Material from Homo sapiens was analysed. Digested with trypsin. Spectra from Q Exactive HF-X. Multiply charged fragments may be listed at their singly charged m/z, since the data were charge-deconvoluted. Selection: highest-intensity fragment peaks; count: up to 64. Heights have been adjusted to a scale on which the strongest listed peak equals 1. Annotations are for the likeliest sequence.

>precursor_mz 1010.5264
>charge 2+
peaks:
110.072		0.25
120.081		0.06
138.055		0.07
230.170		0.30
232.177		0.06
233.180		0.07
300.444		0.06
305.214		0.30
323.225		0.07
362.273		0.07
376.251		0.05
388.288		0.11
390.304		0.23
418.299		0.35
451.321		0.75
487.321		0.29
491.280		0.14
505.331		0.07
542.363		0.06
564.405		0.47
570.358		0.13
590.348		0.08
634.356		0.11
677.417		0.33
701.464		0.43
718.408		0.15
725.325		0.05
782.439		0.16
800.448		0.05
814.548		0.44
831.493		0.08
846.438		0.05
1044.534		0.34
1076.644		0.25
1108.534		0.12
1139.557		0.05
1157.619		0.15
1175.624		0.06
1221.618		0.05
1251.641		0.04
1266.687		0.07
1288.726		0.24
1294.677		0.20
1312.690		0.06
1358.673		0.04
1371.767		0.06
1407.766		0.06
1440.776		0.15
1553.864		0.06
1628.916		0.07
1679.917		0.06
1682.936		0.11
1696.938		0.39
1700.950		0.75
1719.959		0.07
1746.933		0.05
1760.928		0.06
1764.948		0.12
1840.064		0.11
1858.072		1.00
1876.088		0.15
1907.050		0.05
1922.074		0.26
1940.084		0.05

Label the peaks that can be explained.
{"451.321": "y1+", "564.405": "y2+", "814.548": "y4+", "701.464": "y3+", "418.299": "b1+", "305.214": "intact tag", "487.321": "b2-H3PO4+", "110.072": "imm H", "1076.644": "y6+", "1288.726": "y8+", "390.304": "a1+", "1108.534": "b7-H3PO4+", "634.356": "b3-H3PO4+", "120.081": "imm F", "1371.767": "y9-CH4SO+", "1221.618": "b8-H3PO4+", "725.325": "int(PDFDLH)", "846.438": "b5-H3PO4+", "1358.673": "b9-H3PO4+"}

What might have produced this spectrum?
(+304.21)-IS(+79.97)M(+15.99)PDFDLHLK(+304.21)
Estimated confidence: 0.99

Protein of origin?
Neuroblast differentiation-associated protein AHNAK (AHNAK, Q09666), residues 2579 to 2589.